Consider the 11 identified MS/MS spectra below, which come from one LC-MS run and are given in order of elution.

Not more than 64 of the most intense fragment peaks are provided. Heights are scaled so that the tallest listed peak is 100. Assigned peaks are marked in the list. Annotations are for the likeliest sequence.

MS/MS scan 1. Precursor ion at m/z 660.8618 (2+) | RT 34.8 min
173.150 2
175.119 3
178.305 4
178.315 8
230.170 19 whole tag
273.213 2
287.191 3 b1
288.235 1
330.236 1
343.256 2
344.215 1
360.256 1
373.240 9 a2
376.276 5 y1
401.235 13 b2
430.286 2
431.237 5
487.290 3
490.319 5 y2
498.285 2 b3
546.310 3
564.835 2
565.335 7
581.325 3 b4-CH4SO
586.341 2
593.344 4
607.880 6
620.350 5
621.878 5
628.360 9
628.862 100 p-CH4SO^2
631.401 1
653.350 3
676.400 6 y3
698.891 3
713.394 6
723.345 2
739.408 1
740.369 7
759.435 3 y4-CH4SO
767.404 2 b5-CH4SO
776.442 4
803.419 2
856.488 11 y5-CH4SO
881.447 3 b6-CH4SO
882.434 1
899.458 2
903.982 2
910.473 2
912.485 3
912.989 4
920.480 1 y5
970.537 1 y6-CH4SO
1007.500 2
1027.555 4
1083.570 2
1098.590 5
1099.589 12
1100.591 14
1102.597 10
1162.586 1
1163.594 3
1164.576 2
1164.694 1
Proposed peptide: (+229.16)-GNPM(+15.99)WNK(+229.16)
Certainty: 90%
Calculated monoisotopic mass: 1319.7062 Da; Bond coverage: 6 of 6; Measured neutral mass: 1319.709 Da

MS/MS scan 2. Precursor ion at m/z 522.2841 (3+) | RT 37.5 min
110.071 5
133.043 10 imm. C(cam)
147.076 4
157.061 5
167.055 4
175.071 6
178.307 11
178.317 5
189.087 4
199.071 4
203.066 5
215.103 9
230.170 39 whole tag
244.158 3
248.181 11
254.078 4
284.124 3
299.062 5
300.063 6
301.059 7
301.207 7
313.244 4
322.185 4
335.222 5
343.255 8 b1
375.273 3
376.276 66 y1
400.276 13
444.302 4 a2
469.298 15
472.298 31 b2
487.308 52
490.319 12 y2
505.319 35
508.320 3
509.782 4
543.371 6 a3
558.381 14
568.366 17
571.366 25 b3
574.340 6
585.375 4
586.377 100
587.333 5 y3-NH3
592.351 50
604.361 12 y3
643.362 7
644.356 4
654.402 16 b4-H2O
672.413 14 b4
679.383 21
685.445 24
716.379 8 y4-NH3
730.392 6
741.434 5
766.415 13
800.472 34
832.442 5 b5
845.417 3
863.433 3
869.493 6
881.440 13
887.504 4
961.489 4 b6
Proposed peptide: (+229.16)-IEVTC(+57.02)ENNK(+229.16)
Certainty: 99%
Calculated monoisotopic mass: 1563.8332 Da; Bond coverage: 8 of 8; Measured neutral mass: 1563.830 Da
Another precursor seems to contribute: (+229.16)-AVSVVDSSSEK(+229.16) [z=3] - b2 400.276, b3 487.308, y2 505.319, b4 586.377, y3 592.351, y4 679.383, b5 685.445, y5 766.415, b6 800.472, y6 881.440, b7 887.504

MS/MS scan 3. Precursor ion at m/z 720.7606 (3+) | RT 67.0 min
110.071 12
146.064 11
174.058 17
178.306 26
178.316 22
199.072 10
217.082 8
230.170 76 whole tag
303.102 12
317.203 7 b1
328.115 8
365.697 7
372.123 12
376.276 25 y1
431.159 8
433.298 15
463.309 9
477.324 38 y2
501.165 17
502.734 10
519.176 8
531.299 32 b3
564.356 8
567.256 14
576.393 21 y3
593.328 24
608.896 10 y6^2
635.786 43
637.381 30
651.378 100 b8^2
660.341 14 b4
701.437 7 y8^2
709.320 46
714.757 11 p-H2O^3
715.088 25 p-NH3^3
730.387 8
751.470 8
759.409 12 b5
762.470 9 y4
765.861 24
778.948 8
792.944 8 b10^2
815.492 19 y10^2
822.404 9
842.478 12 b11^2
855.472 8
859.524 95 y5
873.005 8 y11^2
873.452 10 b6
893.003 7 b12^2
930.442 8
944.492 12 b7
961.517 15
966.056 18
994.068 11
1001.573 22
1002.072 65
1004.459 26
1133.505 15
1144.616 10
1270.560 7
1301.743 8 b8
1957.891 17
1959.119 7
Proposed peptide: (+229.16)-SVDEVNAK(+229.16)PWVTK(+229.16)
Certainty: 99%
Calculated monoisotopic mass: 2159.2559 Da; Bond coverage: 12 of 12; Measured neutral mass: 2159.260 Da

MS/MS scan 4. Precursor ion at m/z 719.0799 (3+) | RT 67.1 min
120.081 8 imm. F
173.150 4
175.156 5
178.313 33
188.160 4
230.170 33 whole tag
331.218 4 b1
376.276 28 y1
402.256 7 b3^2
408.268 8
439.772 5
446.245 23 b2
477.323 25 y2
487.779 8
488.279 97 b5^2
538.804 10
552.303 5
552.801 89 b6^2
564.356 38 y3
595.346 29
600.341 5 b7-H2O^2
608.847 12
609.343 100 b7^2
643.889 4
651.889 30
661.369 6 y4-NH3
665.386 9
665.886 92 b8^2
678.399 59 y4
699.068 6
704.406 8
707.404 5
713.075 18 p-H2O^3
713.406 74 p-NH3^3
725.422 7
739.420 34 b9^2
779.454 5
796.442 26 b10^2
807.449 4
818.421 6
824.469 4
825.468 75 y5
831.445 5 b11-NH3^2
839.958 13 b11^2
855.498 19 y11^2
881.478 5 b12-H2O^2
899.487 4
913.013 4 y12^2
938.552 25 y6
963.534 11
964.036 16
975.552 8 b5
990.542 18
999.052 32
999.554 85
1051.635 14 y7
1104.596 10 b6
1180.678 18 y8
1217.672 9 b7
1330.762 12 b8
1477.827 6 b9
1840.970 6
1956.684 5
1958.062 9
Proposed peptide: (+229.16)-TDK(+229.16)GDELLFNSTK(+229.16)
Certainty: 99%
Calculated monoisotopic mass: 2154.2141 Da; Bond coverage: 11 of 12; Measured neutral mass: 2154.218 Da

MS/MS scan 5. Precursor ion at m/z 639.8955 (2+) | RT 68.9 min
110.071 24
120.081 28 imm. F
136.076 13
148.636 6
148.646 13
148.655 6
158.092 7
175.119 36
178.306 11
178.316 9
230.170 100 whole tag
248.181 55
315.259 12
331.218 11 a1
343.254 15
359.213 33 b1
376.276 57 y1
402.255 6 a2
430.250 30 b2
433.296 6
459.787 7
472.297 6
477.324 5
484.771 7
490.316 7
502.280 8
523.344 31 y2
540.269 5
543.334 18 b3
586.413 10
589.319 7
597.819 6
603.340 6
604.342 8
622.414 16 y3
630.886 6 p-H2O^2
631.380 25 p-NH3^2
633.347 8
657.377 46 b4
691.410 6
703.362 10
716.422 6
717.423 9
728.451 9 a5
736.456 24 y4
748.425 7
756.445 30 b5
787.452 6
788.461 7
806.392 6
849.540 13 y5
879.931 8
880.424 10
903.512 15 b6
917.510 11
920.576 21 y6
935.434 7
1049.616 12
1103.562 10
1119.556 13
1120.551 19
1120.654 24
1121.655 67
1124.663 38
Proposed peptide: (+229.16)-EALNVFK(+229.16)
Certainty: 99%
Calculated monoisotopic mass: 1277.7749 Da; Bond coverage: 6 of 6; Measured neutral mass: 1277.776 Da

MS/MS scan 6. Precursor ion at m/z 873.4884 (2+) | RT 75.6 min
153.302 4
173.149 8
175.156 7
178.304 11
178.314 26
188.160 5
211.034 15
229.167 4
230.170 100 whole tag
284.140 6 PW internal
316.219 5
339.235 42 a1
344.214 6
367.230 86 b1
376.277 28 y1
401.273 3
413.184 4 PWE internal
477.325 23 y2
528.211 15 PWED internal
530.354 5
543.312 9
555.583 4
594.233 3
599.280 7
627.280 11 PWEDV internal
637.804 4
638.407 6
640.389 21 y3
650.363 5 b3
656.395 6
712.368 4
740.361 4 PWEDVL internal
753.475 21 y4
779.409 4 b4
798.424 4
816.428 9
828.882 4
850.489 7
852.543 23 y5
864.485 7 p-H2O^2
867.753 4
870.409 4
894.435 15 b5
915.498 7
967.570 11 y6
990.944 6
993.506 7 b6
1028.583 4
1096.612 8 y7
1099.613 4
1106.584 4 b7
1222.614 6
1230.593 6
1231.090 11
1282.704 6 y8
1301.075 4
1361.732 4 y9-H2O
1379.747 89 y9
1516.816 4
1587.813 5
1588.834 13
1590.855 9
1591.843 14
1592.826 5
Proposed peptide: (+229.16)-HPWEDVLYTK(+229.16)
Certainty: 99%
Calculated monoisotopic mass: 1744.9554 Da; Bond coverage: 9 of 9; Measured neutral mass: 1744.962 Da

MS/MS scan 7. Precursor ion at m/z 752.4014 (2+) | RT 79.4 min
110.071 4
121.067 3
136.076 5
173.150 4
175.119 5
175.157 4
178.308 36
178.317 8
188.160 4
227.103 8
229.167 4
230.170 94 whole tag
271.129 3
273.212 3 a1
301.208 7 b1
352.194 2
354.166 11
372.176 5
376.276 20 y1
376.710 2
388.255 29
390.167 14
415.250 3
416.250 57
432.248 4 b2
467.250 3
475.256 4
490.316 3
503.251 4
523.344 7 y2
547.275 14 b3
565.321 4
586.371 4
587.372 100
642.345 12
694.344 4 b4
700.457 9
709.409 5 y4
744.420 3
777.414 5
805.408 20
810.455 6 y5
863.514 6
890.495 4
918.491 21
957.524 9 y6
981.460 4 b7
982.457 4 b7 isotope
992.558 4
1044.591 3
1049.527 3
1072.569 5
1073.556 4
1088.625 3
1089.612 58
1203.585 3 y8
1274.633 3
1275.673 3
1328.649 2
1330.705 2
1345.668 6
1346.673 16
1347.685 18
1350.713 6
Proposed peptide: (+229.16)-AMDFTGEFK(+229.16)
Certainty: 90%
Calculated monoisotopic mass: 1502.7845 Da; Bond coverage: 7 of 8; Measured neutral mass: 1502.788 Da
Another precursor seems to contribute: (+229.16)-WPEYIPNK(+229.16) [z=2] - y2 490.316, y3 587.372, b3 642.345, y4 700.457, b4 805.408, y5 863.514, b5 918.491, y6 992.558, y7 1089.612

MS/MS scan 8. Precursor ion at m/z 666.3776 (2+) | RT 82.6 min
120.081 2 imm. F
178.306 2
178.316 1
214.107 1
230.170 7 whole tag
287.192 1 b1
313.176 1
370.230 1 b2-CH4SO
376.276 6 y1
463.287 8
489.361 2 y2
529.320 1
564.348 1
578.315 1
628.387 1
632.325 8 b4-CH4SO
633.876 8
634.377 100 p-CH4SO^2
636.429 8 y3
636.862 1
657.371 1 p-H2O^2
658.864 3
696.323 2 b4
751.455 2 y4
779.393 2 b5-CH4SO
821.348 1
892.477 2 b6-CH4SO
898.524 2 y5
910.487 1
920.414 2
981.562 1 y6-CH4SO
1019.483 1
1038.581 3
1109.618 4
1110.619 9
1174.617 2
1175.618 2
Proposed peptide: (+229.16)-GM(+15.99)FDFLK(+229.16)
Certainty: 90%
Calculated monoisotopic mass: 1330.7361 Da; Bond coverage: 6 of 6; Measured neutral mass: 1330.741 Da

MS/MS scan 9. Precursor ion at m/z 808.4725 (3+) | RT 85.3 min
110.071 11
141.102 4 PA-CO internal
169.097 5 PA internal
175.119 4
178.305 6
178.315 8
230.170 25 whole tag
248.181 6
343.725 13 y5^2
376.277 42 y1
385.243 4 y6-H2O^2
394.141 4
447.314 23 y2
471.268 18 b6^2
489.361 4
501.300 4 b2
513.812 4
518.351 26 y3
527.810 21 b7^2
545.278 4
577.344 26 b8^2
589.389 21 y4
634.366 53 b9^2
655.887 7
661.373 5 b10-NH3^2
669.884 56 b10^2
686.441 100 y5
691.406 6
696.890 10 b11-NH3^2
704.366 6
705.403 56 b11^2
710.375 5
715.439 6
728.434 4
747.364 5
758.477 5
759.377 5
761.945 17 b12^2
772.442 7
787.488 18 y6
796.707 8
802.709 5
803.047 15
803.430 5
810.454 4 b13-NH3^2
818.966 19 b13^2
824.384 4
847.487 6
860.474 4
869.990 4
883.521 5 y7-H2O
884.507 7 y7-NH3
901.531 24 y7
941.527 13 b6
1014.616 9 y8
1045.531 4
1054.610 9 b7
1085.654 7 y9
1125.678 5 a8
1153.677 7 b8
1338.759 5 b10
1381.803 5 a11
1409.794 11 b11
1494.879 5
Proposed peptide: (+229.16)-RDLTPEIVNAALNTPAAAK(+229.16)
Certainty: 99%
Calculated monoisotopic mass: 2422.3950 Da; Bond coverage: 14 of 18; Measured neutral mass: 2422.396 Da

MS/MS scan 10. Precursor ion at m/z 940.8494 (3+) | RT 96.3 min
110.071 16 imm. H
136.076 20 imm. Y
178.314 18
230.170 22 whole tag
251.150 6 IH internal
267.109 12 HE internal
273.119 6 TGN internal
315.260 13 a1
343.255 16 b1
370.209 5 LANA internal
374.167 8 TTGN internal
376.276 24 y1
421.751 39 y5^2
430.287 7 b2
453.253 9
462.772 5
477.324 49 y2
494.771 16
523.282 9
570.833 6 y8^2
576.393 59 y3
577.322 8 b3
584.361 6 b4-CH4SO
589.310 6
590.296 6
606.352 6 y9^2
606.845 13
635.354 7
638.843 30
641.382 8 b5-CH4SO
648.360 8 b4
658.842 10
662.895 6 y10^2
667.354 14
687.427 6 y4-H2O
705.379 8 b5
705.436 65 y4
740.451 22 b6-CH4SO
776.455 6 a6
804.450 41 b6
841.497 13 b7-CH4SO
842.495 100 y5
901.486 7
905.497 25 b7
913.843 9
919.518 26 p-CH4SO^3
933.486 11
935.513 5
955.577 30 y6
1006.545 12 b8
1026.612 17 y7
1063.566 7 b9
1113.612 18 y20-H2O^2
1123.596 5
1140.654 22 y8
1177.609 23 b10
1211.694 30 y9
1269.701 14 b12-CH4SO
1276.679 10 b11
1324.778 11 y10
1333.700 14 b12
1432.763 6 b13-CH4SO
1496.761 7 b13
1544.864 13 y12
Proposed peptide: (+229.16)-ISM(+15.99)AGVTTGNVGYLANAIHEVTK(+229.16)
Certainty: 99%
Calculated monoisotopic mass: 2819.5257 Da; Bond coverage: 22 of 22; Measured neutral mass: 2819.526 Da

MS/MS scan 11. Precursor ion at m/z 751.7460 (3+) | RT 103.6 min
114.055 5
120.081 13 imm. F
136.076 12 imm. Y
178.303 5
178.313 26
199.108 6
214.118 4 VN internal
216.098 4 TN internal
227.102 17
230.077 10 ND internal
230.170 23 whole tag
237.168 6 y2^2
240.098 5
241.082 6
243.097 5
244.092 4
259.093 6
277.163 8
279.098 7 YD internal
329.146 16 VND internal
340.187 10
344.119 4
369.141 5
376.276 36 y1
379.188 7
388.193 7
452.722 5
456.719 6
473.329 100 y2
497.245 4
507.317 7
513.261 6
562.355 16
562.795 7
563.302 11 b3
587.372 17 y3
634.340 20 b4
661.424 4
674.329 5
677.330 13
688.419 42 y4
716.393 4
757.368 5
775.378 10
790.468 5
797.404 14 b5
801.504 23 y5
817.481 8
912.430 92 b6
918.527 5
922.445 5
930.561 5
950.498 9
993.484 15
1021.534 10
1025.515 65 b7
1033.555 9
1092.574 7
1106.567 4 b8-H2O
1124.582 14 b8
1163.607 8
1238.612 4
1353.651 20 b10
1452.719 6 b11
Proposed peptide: (+229.16)-FGEAYDLVNDVITNPK(+229.16)
Certainty: 99%
Calculated monoisotopic mass: 2252.2094 Da; Bond coverage: 12 of 15; Measured neutral mass: 2252.216 Da

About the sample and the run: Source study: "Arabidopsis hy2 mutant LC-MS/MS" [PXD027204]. Biological source: Arabidopsis thaliana. Conditions of this sample: strain: Col-4; material: seedlings; genotype: wild type; medium: half-strength Murashige and Skoog, 1% sucrose, agar; fraction: 5. The proteins underwent trypsin digestion. Mass spectrometer Orbitrap Fusion Lumos, fragmentation HCD.